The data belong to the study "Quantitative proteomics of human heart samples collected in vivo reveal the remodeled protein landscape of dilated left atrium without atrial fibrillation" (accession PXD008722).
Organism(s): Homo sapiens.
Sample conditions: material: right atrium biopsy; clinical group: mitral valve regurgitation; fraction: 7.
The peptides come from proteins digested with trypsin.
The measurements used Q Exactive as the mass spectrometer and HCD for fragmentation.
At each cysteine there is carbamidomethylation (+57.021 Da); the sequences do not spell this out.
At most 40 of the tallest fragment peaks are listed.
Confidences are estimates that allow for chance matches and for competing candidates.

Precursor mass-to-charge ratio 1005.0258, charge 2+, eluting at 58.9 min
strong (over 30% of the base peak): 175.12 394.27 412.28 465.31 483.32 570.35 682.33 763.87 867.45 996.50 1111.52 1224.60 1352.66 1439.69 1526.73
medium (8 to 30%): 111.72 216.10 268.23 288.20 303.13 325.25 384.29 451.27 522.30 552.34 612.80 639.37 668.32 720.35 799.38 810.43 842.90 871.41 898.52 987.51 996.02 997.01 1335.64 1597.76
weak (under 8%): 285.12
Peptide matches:
1. (myr)-GGSASSQLDEGKCAYIR 0.90
Elemental formula: C87H145N23O29S; Theoretical neutral mass: 2008.0299 Da; Share of listed intensity explained: 97%; Taxon: Homo sapiens; Precursor neutral mass: 2008.037 Da
Peak identities: y1 at 175.12, internal-SQ at 216.10, b1 at 268.23, internal-SSQ-H2O at 285.12, y2 at 288.20, internal-SSQ at 303.13, b2 at 325.25, a3 at 384.29, b3-H2O at 394.27, b3 at 412.28, y3 at 451.27, b4-H2O at 465.31, b4 at 483.32, y4 at 522.30, b5-H2O at 552.34, b5 at 570.35, y10^2+ at 612.80, b6-H2O at 639.37, y11-NH3^2+ at 668.32, y5 at 682.33, y12^2+ at 720.35, y13^2+ at 763.87, y14^2+ at 799.38, y6 at 810.43, y15^2+ at 842.90, y7 at 867.45, y16^2+ at 871.41, b8 at 898.52, precursor-H2O^2+ at 996.02, y8 at 996.50, y9 at 1111.52, y10 at 1224.60, y11-NH3 at 1335.64, y11 at 1352.66, y12 at 1439.69, y13 at 1526.73, y14 at 1597.76